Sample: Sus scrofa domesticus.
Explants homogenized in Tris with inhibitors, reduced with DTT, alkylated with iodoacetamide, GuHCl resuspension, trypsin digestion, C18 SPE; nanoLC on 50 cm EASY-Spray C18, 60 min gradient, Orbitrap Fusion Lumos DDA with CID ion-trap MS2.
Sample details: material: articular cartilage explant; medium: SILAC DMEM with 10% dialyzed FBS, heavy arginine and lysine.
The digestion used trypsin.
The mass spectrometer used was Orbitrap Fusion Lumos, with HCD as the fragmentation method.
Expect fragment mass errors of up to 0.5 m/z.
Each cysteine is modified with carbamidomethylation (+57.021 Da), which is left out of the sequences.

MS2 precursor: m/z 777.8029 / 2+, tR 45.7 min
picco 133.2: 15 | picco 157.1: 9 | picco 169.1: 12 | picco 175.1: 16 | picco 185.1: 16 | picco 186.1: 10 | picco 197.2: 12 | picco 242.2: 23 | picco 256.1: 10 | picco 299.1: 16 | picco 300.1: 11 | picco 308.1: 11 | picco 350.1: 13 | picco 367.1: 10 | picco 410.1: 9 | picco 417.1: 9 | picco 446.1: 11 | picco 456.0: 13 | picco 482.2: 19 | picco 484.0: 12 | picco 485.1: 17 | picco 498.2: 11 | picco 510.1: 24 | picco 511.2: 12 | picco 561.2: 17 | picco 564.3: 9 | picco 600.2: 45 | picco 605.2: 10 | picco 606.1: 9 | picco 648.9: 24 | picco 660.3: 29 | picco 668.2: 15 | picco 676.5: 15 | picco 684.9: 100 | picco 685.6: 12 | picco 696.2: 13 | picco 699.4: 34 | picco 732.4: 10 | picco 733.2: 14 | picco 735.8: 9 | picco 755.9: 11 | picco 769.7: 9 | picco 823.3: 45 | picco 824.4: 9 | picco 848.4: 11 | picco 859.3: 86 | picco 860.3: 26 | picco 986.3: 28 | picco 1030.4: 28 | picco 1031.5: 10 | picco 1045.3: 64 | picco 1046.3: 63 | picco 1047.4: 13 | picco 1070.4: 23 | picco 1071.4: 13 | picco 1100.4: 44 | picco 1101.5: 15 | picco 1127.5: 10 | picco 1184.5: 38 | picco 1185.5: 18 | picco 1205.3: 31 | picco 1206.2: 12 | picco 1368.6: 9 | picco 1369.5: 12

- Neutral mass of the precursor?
  The expression (m/z − 1.00728) × 2 evaluates to 1553.591 Da.

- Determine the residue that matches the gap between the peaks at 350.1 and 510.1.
  Here the gap is 160.0, a match for cysteine (C) with carbamidomethylation with its residue mass of 160.0.

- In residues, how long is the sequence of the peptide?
  Length: 12 residues.

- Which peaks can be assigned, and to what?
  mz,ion
185.1,y1
242.2,y2
485.1,y4
600.2,y5
699.4,y6
859.3,y7
1045.3,y8
1205.3,y9
350.1,b3
510.1,b4
696.2,b5
1070.4,b8
175.1,a2
482.2,a4
668.2,a5
860.3,y7+i
1071.4,b8+i
1206.2,y9+i

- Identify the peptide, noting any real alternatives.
  SDFCWCVDQDGR[+10.0083]
How sure: 99%

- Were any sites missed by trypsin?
  No missed sites.

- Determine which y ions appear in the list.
  y1, y2, y4, y5, y6, y7, y8 and y9.

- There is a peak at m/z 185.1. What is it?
  The peak at m/z 185.1 is y1: the last residue (R), charge 1+.

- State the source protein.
  Nidogen-2 (NID2, A0A8D1KR58), residues 1074 to 1085 (shared; other genes: 5).